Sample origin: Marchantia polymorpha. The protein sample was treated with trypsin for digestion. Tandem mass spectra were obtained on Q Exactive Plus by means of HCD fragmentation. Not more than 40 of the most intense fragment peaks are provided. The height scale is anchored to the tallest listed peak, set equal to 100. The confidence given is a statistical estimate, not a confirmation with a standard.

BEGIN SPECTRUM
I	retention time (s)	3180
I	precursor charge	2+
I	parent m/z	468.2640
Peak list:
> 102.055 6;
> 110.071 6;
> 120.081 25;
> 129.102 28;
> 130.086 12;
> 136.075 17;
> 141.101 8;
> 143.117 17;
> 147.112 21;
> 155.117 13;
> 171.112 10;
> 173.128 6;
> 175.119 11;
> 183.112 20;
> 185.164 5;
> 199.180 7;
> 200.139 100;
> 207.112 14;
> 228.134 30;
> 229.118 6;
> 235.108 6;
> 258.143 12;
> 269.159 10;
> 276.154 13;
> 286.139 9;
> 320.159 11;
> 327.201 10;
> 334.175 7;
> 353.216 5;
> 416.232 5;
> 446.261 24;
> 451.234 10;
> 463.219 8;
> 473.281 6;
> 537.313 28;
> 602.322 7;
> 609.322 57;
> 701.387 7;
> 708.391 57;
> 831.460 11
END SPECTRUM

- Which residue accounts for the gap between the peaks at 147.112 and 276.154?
  The step is 129.042; glutamate (E) has residue mass 129.043 and matches it.

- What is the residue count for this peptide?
  A total of 8 residues.

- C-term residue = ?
  Lysine, written K.

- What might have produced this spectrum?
  NLVYGLEK (prob. 0.99)

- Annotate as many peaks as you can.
  102.055 Imm-E; 129.102 y1-H2O; 130.086 y1-NH3; 136.075 Imm-Y; 143.117 int(GL-CO); 147.112 y1; 171.112 int(GL); 200.139 a2; 228.134 b2; 258.143 y2-H2O; 276.154 y2; 320.159 int(VYG); 327.201 b3; 334.175 int(YGL); 446.261 y4; 463.219 int(YGLE); 609.322 y5; 708.391 y6